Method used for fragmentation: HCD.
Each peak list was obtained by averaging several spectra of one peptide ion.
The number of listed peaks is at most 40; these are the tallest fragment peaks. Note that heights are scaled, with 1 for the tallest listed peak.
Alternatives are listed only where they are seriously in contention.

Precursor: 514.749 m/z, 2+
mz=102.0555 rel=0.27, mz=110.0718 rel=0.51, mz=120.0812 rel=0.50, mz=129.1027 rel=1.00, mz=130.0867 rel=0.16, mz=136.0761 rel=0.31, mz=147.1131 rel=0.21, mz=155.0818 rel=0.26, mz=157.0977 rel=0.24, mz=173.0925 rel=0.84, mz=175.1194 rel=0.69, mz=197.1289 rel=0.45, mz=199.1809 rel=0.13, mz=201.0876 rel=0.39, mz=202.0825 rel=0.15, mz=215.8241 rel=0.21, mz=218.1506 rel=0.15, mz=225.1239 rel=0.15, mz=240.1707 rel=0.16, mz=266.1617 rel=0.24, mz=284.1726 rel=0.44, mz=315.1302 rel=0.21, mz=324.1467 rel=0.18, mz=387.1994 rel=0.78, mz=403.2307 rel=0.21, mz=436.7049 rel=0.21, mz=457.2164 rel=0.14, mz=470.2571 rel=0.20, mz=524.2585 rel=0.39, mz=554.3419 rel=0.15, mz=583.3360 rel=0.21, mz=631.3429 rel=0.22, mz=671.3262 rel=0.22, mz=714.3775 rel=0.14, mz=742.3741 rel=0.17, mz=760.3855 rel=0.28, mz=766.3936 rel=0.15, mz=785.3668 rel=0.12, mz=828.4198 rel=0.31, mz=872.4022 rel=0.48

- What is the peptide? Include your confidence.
  GVSNFHPDR, 0.99

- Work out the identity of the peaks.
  [(110.0718, "imm(H)"), (120.0812, "imm(F)"), (129.1027, "a2"), (157.0977, "b2"), (175.1194, "y1"), (202.0825, "SN internal"), (387.1994, "y3"), (436.7049, "y7 2+"), (524.2585, "y4"), (671.3262, "y5"), (785.3668, "y6"), (872.4022, "y7")]

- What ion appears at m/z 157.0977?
  Ion: b2. m/z: 157.0977. Corresponds to the first 2 residues (GV), charge 1+.

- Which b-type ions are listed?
  b2.

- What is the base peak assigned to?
  m/z 129.1027 corresponds to a2, i.e. the first 2 residues (GV), charge 1+, minus CO.